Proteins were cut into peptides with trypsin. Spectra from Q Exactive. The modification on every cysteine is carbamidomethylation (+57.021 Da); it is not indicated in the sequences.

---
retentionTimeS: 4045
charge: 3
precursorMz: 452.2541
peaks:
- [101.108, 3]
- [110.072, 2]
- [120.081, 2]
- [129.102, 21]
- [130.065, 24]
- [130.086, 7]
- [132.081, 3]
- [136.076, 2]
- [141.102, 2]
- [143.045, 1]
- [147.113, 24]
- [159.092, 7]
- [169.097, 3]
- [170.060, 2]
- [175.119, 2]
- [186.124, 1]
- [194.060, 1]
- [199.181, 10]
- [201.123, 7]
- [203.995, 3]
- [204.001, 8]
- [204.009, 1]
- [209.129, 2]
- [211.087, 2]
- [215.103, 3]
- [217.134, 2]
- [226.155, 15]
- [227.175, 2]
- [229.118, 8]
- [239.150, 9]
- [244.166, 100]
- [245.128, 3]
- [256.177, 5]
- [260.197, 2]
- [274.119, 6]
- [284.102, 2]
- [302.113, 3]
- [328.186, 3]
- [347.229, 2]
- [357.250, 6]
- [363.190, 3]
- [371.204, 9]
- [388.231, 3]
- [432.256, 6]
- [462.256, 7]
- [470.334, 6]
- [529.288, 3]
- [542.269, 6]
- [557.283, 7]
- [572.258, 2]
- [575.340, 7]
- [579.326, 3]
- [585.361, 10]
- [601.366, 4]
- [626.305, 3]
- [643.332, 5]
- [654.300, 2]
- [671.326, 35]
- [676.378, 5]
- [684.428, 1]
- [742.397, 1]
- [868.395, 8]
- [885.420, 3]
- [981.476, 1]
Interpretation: VRDWNVDLIPK - 99%
Mods: none; Molecular formula: C62H99N17O17; Precursor mass error: -0.0 ppm; Share of listed intensity explained: 73%; Bond coverage: 9 of 10; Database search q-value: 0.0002; Order taken from the database: V1-R2
Assignments:
101.108  Imm-K
120.081  b(2)-17^2+
129.102  y(1)-18
130.086  y(1)-17
147.113  y(1)
159.092  Imm-W
199.181  LI-28 internal
201.123  DL-28 internal
215.103  VD internal
226.155  y(2)-18
227.175  LI internal
229.118  DL internal
239.150  b(2)-17
244.166  y(2)
256.177  b(2)
274.119  DW-28 internal
302.113  DW internal
328.186  VDL internal
357.250  y(3)
371.204  b(3)
470.334  y(4)
529.288  a(4)
557.283  b(4)
572.258  RDWN internal
585.361  y(5)
643.332  a(5)
654.300  b(5)-17
671.326  b(5)
684.428  y(6)
868.395  b(7)-17
885.420  b(7)
981.476  b(8)-17